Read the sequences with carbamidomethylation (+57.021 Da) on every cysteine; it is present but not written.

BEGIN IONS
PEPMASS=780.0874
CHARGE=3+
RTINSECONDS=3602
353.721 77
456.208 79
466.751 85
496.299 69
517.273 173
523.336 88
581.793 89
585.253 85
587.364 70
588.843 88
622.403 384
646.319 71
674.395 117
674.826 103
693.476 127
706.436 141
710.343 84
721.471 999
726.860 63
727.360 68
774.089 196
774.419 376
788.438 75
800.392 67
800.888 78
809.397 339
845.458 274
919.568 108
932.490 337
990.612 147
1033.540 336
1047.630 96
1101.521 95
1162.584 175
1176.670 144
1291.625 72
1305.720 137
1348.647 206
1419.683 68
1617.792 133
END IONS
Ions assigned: y(5) = 587.364 | y(6) = 674.395 | y(7) = 788.438 | y(8) = 845.458 | y(9) = 932.490 | y(9)++ = 466.751 | y(10) = 1033.540 | y(10)++ = 517.273 | y(11) = 1162.584 | y(11)++ = 581.793 | y(12) = 1291.625 | y(12)++ = 646.319 | y(13) = 1348.647 | y(13)++ = 674.826 | y(14) = 1419.683 | y(14)++ = 710.343 | y(16) = 1617.792 | y(16)++ = 809.397 | b(5) = 523.336 | b(6) = 622.403 | b(7) = 721.471 | b(9) = 919.568 | b(10) = 990.612 | b(11) = 1047.630 | b(12) = 1176.670 | b(12)++ = 588.843 | b(13) = 1305.720 | y(16)-H2O++ = 800.392 | y(16)-NH3++ = 800.888 | a(7) = 693.476 | prec-H2O+++ = 774.089 | prec-NH3+++ = 774.419 | internal PTAGE = 456.208 | internal PTAGEE = 585.253
Top hit: VRGPIVVPTAGEETSGNSGNLRK
Confidence: 0.99
Molecular formula: C98H168N32O34 | Calculated mass: 2337.2401 Da | Cleavages seen: 13 of 22 | Protein: Cytosolic carboxypeptidase 1 (AGTPBP1, Q9UPW5) | Location: 452-474

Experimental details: Taxonomy: Homo sapiens. Sample details: strain: HEK293T; material: cells. The digest was prepared with trypsin. The fragments were produced by HCD.